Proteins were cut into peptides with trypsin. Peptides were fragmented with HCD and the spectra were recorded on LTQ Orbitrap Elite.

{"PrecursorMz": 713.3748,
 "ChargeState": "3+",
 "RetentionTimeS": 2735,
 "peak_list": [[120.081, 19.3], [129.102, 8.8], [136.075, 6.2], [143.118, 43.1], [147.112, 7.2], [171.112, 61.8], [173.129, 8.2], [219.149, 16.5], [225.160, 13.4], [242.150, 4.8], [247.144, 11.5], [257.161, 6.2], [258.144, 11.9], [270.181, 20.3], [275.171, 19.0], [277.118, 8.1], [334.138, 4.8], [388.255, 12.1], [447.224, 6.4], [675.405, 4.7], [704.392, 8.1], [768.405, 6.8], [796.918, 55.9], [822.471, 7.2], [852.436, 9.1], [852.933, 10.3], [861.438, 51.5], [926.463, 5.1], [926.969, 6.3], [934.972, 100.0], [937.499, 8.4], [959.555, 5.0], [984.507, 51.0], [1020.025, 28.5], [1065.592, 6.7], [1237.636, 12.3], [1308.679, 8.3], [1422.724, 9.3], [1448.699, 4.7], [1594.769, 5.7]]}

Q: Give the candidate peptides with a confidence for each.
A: VAVFEGLNAGDKDFSSIIQK (near certain, 99%)

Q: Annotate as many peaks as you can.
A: 934.972 y17^2, 171.112 b2, 796.918 y15^2, 861.438 y16^2, 984.507 y18^2, 143.118 a2, 1020.025 y19^2, 270.181 b3, 120.081 Imm-F, 275.171 y2, 219.149 internal VF-CO, 1237.636 y11, 388.255 y3, 258.144 y2-NH3, 247.144 internal VF, 852.933 y16-H2O^2 13C, 1422.724 y13, 852.436 y16-H2O^2, 129.102 y1-H2O, 937.499 y8, 1308.679 y12, 277.118 internal FE, 822.471 y7, 147.112 y1, 768.405 y14^2, 1065.592 y9, 447.224 internal AVFE, 926.969 y17-NH3^2 13C, 257.161 y2-H2O, 926.463 y17-NH3^2, 334.138 internal FEG, 242.150 internal IQ, 675.405 y6

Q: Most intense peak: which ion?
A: m/z 934.972 is due to y17^2, that is, the last 17 residues (FEGLNAGDKDFSSIIQK), charge 2+.

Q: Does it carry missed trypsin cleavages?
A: Yes, 1; the enzyme did not cut after K12.